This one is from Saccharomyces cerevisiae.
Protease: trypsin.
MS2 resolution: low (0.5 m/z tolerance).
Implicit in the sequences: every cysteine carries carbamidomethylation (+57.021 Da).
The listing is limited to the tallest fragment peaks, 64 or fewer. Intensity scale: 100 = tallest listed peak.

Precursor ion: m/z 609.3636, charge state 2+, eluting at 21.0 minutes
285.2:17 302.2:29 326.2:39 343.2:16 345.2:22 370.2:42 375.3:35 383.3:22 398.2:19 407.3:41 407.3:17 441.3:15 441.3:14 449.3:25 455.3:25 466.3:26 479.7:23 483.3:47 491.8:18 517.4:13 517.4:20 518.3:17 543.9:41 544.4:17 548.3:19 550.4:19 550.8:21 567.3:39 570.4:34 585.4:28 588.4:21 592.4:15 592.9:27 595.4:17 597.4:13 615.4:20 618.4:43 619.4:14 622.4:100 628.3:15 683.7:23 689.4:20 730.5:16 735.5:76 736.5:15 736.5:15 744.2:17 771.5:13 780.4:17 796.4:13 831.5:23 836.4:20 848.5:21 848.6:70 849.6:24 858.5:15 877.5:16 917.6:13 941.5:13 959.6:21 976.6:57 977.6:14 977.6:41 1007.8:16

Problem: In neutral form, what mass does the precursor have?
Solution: 1216.713 Da = 2 × (m/z − 1.00728).

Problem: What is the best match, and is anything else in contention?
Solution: IQQLISQFLK, 99%

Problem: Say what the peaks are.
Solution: y3 407.3, y5 622.4, y6 735.5, y7 848.6, y8 976.6, b3 370.2, b4 483.3, y4-18 517.4, y7-17 831.5, y8-17 959.6, b4-17 466.3, b8-17 941.5, a4 455.3, y6+i 736.5, y7+i 849.6, y8+i 977.6

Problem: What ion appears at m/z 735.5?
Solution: The peak at m/z 735.5 is assigned to y6, which represents the last 6 residues (ISQFLK), charge 1+.

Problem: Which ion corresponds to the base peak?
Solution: The peak at m/z 622.4 is y5: the last 5 residues (SQFLK), charge 1+.

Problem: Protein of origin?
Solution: Transcription regulatory protein SNF11 (SNF11, P38956), residues 106 to 115.

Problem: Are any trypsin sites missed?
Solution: It has none.